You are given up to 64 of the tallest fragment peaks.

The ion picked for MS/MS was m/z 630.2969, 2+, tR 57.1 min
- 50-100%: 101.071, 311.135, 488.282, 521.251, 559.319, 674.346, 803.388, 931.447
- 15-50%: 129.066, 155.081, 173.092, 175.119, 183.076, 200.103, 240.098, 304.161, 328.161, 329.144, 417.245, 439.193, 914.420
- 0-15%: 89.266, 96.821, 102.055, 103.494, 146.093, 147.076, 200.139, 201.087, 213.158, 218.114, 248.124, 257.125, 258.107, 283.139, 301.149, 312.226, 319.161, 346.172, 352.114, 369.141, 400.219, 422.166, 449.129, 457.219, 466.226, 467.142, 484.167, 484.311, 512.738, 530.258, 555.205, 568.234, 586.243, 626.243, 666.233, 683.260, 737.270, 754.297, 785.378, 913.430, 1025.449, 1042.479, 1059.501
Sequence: EAQQEDAALER
Confidence in the match: confident
Chemical formula: C50H82N16O22
Mass error: +0.2 ppm
Backbone bonds with an ion: 9 of 10
Observed mass: 1258.579 Da
Residues the ladder does not order: E1-A2
Peaks accounted for: y1 at 175.119; y2 at 304.161; y3 at 417.245; y4 at 488.282; y5 at 559.319; y6 at 674.346; y7 at 803.388; y8 at 931.447; y8^2 at 466.226; y9 at 1059.501; y9^2 at 530.258; b2 at 201.087; b3 at 329.144; b5 at 586.243; y3-17 at 400.219; y7-18 at 785.378; y8-18 at 913.430; y8-17 at 914.420; y8-18^2 at 457.219; y9-17 at 1042.479; y9-18^2 at 521.251; b2-18 at 183.076; b3-18 at 311.135; b4-18 at 439.193; b5-18 at 568.234; b6-18 at 683.260; b7-18 at 754.297; a1 at 102.055; a2 at 173.092; a3 at 301.149; internal AQ at 200.103; internal QE-18 at 240.098; internal QQ at 257.125; internal QE at 258.107; internal AQQ at 328.161; Imm-Q at 101.071

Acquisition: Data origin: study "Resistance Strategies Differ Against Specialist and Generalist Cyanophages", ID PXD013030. Digestion protease: trypsin. The fragmentation method was HCD, and the measurements were made on Q Exactive.